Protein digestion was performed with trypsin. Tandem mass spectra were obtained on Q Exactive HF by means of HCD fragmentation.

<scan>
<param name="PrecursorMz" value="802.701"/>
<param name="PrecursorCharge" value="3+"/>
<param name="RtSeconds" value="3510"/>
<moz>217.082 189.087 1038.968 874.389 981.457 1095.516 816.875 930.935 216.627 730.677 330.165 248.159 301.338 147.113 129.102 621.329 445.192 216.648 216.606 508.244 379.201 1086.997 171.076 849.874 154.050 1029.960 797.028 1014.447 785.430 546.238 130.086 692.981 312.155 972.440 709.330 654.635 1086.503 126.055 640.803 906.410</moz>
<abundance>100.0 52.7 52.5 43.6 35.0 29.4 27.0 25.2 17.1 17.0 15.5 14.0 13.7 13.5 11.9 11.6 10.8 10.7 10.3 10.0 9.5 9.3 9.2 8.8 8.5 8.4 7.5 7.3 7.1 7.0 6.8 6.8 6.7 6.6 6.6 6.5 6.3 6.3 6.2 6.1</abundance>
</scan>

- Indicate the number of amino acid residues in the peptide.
  The peptide is 20 residues long.

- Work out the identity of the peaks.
  147.113: y1 +K
248.159: y2 +T
379.201: y3 +M
508.244: y4 +E
621.329: y5 +I
640.803: y10^2+
709.330: y11^2+ +H
816.875: y13^2+ +SQ
874.389: y14^2+ +D
930.935: y15^2+ +I
981.457: y16^2+ +T
1038.968: y17^2+ +D
692.981: y17^3+
1095.516: y18^2+ +L
730.677: y18^3+
217.082: b2 +SE
330.165: b3 +L
445.192: b4 +D
546.238: b5 +T
1014.447: b17^2+
129.102: y1-H2O
130.086: y1-NH3
972.440: y16-H2O^2+
1029.960: y17-H2O^2+
1086.503: y18-H2O^2+
1086.997: y18-NH3^2+
312.155: b3-H2O
189.087: a2
797.028: prec-NH3^3+

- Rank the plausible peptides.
    SELDTIDSQHRMQEDIEMTK [99%]